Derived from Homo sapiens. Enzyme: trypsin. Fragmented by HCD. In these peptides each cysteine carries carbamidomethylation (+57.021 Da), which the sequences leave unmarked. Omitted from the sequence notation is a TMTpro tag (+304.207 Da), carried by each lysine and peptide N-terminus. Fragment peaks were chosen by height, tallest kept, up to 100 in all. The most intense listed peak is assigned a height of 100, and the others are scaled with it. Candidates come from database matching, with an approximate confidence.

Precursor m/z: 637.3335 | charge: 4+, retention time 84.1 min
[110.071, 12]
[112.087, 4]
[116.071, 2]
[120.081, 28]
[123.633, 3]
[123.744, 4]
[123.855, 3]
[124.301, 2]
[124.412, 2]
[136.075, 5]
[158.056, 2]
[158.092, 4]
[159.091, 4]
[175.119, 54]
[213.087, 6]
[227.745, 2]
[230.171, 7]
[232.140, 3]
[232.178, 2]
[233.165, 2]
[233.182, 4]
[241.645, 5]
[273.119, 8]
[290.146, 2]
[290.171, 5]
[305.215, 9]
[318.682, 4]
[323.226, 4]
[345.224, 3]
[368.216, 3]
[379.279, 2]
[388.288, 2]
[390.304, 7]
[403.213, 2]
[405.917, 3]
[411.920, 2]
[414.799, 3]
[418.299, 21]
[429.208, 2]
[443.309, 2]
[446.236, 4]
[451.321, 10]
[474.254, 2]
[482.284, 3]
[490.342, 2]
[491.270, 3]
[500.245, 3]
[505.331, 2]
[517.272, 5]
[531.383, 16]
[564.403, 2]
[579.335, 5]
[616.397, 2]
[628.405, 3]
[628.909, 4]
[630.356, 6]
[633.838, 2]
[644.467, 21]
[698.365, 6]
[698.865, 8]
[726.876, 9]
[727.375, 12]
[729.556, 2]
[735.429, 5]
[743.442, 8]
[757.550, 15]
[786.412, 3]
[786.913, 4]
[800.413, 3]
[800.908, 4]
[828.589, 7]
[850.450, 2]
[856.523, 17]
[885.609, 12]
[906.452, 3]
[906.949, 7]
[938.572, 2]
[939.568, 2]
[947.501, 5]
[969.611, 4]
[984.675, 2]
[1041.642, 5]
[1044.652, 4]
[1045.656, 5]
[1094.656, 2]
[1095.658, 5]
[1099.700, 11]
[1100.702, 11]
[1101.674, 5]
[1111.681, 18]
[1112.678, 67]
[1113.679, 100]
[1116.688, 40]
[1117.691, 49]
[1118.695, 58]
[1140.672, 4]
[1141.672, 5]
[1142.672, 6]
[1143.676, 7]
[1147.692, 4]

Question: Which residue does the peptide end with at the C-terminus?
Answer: Arginine (R).

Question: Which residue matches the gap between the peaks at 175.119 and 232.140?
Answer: Observed 57.021, residue mass 57.021, matched to glycine (G).

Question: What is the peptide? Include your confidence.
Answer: YDRLEIWDGFPDVGPHIGR
ID confidence: 0.99

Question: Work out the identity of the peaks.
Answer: y1 = 175.119, immonium F = 120.081, b9 2+ M+1 = 727.375, immonium H = 110.071, tag ion = 305.215, b9 2+ = 726.876, b8 2+ M+1 = 698.865, b12 2+ M+1 = 906.949, b8 2+ = 698.365, y7 = 735.429, immonium Y = 136.075, y5 2+ = 290.171, y5 = 579.335, y9 = 947.501, y4 2+ = 241.645, y1-NH3 = 158.092, immonium W = 159.091, b10 2+ M+1 = 800.908, y6 2+ = 318.682, immonium R-NH3 = 112.087, y4 = 482.284, y7 2+ = 368.216, b12 2+ = 906.452, b10 2+ = 800.413, y2 = 232.140, y3 = 345.224, b5 2+ = 491.270, y8 = 850.450, y9 2+ = 474.254
Further peaks fit a co-eluting peptide: LLLLAGVDR (2+), giving y2 = 290.146, y4 = 446.236, y5 = 517.272, b2 = 531.383, y6 = 630.356, b3 = 644.467, y7 = 743.442, b4 = 757.550, b5 = 828.589, y8 = 856.523, b6 = 885.609, b7 = 984.675, b8 = 1099.700